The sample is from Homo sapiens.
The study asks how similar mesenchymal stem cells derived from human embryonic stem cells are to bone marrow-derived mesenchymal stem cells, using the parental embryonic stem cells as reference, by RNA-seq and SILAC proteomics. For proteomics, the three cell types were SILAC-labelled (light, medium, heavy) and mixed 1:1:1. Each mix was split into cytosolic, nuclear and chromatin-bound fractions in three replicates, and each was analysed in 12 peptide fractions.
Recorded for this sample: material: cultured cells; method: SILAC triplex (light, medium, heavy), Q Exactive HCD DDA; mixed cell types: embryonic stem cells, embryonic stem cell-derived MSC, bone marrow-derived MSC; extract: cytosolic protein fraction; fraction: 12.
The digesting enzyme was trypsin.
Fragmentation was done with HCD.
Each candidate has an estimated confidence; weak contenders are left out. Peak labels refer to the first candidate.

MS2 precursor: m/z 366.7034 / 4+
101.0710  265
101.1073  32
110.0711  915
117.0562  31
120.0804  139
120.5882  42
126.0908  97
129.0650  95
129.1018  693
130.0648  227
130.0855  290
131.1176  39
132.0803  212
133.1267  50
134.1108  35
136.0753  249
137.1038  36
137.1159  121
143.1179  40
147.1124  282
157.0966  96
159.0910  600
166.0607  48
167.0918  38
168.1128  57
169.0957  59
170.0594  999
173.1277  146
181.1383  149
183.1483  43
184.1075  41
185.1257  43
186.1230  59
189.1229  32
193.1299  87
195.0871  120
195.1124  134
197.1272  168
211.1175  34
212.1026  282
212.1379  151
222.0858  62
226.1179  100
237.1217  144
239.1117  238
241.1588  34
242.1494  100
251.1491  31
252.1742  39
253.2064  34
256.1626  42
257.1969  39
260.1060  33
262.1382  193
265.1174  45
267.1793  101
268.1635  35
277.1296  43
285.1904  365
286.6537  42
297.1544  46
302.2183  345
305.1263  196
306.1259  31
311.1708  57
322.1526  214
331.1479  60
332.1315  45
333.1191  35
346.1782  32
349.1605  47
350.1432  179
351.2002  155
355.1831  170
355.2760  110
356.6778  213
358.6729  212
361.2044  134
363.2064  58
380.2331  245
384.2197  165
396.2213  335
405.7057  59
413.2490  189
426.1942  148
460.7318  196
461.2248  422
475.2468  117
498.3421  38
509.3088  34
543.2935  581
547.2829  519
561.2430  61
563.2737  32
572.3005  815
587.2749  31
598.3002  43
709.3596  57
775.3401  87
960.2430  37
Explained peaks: 147.1124 [y1], 262.1382 [y2], 361.2044 [y3], 475.2468 [y4], 572.3005 [y5], 286.6537 [y5^2], 709.3596 [y6], 355.1831 [y6^2], 237.1217 [y6^3], 405.7057 [y7^2], 186.1230 [b2], 285.1904 [b3], 413.2490 [b4], 129.1018 [y1-18], 130.0855 [y1-17], 346.1782 [y6-18^2], 460.7318 [y8-18^2], 461.2248 [y8-17^2], 168.1128 [b2-18], 169.0957 [b2-17], 267.1793 [b3-18], 268.1635 [b3-17], 396.2213 [b4-17], 509.3088 [b5-17], 543.2935 [b10-18^2], 101.1073 [a1], 257.1969 [a3], 311.1708 [PNV internal], 349.1605 [HPN internal], 426.1942 [PNVD internal], 101.0710 [imm Q], 110.0711 [imm H]
Peptide candidates:
  KGVQLQTHPNVDK (99%)
Modified residues: none
Elemental formula: C63H106N20O20
Monoisotopic mass: 1462.7892 Da
Explained intensity: 45%
Backbone bonds with an ion: 10 of 12
Protein match: Coatomer subunit delta (ARCN1, P48444)